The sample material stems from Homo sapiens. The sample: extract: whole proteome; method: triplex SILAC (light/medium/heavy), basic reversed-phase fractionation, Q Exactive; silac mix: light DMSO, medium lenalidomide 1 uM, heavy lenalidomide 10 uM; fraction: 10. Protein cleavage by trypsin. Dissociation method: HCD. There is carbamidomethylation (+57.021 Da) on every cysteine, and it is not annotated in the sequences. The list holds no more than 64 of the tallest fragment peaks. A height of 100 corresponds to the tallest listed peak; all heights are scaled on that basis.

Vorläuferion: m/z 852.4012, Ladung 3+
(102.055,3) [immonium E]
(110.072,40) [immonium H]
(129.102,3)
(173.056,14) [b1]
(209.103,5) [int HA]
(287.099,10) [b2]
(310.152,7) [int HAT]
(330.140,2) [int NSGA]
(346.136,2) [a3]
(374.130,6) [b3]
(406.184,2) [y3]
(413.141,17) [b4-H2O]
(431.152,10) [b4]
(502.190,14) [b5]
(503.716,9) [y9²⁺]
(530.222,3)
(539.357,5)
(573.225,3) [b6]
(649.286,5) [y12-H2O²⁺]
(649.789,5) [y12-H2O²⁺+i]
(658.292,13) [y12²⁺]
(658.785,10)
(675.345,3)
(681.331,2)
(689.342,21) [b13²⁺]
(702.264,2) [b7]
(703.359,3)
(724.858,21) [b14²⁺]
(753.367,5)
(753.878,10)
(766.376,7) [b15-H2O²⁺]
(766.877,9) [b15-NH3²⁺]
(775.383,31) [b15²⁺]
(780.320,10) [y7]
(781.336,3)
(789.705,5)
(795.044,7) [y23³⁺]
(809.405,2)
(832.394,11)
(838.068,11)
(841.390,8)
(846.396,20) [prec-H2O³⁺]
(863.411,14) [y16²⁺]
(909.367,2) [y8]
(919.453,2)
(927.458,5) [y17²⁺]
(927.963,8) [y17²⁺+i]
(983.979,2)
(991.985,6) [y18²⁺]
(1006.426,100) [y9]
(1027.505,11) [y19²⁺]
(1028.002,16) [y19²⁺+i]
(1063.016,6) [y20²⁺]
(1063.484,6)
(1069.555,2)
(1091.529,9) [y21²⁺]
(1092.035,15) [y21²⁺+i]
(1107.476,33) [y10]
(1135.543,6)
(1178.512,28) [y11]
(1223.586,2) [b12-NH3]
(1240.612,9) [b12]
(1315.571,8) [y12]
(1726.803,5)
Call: [Carbamyl]-ENSGAAEKPVTIHATPEGTSEACR (confidence 99%)
PTMs: carbamylation on the N-terminus
Elemental formula: C103H167N33O41S
Species: Homo sapiens